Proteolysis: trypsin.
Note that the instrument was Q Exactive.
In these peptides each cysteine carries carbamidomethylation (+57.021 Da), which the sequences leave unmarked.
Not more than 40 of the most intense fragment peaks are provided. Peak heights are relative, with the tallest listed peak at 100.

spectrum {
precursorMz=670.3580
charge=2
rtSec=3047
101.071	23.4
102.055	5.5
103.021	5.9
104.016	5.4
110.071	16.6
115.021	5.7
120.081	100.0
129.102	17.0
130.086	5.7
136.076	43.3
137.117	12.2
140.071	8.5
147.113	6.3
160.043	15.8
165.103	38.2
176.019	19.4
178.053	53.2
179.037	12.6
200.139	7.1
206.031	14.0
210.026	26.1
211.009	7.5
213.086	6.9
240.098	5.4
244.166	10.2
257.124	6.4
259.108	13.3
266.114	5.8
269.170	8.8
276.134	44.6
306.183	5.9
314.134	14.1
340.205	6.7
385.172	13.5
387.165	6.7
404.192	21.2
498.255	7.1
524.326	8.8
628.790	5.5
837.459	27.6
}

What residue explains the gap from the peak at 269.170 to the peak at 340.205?
The gap amounts to 71.035; the matching residue is alanine (A) at residue mass 71.037.

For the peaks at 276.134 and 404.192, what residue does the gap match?
The spacing comes out at 128.058. That corresponds to glutamine (Q), residue mass 128.059.

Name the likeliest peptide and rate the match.
FQQVPTDALANK[Label:13C(6)15N(2)] - near certain, 99%

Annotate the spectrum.
* 101.071 = imm(Q)
* 120.081 = imm(F)
* 137.117 = y1-H2O
* 259.108 = b2-NH3
* 269.170 = y2
* 276.134 = b2
* 314.134 = int(PTD)
* 340.205 = y3
* 385.172 = int(PTDA)
* 387.165 = b3-NH3
* 404.192 = b3
* 498.255 = int(PTDAL)
* 524.326 = y5
* 837.459 = y8

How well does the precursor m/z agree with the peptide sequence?
The error is -0.6 ppm relative to the theoretical m/z of 670.3584.

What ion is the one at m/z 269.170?
Identity of m/z 269.170: y2 - the last 2 residues (NK), charge 1+.

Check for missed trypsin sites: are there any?
None.